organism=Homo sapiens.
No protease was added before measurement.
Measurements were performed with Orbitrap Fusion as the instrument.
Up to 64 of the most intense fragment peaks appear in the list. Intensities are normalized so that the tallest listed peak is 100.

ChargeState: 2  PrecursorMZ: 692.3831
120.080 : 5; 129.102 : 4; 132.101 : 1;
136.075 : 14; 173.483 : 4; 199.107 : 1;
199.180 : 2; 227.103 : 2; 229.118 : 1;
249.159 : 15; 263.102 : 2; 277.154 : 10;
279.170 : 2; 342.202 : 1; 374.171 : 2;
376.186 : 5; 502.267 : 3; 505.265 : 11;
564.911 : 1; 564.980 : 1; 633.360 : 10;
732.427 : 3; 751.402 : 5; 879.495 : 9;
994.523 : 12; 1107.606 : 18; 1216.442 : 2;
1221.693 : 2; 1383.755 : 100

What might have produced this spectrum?
YLLDFVKPEFL
Posterior probability: 99%
Other possibilities: none found

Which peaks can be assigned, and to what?
120.080 → imm. F
132.101 → y1
136.075 → imm. Y
199.107 → int(PE-CO)
227.103 → int(PE)
229.118 → int(LD)
249.159 → a2
263.102 → int(DF)
277.154 → b2
279.170 → y2
342.202 → int(LLD)
374.171 → int(PEF)
376.186 → int(LDF)
502.267 → int(KPEF)
505.265 → b4
633.360 → y5
732.427 → y6
751.402 → b6
879.495 → b7
994.523 → y8
1107.606 → y9
1383.755 → precursor

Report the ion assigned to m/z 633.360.
m/z 633.360 = y5; the last 5 residues (KPEFL), charge 1+.